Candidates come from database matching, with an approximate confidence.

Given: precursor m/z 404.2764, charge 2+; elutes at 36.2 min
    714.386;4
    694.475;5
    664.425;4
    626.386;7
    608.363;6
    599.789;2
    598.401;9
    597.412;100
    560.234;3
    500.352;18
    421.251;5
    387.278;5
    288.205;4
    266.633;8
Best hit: LPPLVIR - 0.99
Monoisotopic mass: 806.5378 Da
Intensity explained: 71%
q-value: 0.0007
Order not fixed by the main ion series: L1-P2, I6-R7
Peak assignments: 288.205: y2, 387.278: y3, 500.352: y4, 597.412: y5

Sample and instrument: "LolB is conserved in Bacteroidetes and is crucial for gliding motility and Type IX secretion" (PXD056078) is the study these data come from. This one is from Flavobacterium johnsoniae. The proteins underwent trypsin digestion. The spectra were recorded on timsTOF Pro.